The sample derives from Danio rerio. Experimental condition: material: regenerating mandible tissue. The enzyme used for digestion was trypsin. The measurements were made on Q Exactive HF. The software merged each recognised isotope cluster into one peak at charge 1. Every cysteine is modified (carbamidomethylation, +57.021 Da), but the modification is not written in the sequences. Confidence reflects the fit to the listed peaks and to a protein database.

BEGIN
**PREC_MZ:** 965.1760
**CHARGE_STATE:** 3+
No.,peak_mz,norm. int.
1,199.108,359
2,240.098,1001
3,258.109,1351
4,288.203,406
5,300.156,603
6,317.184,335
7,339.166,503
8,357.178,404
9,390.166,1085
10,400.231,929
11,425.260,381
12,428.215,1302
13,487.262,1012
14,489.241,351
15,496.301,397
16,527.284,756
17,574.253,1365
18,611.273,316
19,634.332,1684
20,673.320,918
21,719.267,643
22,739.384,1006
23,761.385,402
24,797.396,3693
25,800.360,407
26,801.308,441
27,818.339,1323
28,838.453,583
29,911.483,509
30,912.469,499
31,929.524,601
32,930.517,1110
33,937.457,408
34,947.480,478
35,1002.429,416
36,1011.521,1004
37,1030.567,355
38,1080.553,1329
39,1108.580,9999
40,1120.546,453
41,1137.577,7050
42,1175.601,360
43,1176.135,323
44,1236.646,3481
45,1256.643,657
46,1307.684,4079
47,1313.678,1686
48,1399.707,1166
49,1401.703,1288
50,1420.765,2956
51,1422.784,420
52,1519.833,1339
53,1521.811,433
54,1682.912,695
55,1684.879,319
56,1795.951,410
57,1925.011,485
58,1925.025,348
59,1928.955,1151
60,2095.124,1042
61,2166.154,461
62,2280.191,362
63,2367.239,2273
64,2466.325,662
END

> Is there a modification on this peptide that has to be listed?
None to report.

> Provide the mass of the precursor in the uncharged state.
The neutral mass is 2892.506 Da, from (m/z − 1.00728) × 3.

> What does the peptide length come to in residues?
The peptide has 27 residues.

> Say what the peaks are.
internal EQ-18 = 240.098, internal EQ = 258.109, y2 = 288.203, b3 = 300.156, internal VEQ-18 = 339.166, internal VEQ = 357.178, y3 = 425.260, b4 = 428.215, y4 = 496.301, b5 = 527.284, y6 = 739.384, y7 = 838.453, y9 = 1080.553, y10-17 = 1120.546, y10 = 1137.577, y22-17^2+ = 1175.601, y11 = 1236.646, y12 = 1307.684, y13 = 1420.765, y14 = 1519.833, y15 = 1682.912, y17 = 1925.025, y19 = 2095.124, y20 = 2166.154, y21 = 2280.191, y22 = 2367.239, y23 = 2466.325

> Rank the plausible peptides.
  AVEQVSNAGIELYVLAVGNQVNEAHLR (confidence 0.99)

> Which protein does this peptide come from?
Collagen alpha-1(VI) chain (col6a1, A0AB32U3A8), residues 973 to 999.

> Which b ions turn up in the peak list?
b3, b4 and b5.

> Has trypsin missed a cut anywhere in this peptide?
There are none.

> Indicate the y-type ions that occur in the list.
y2, y3, y4, y6, y7, y9, y10, y11, y12, y13, y14, y15, y17, y19, y20, y21, y22 and y23.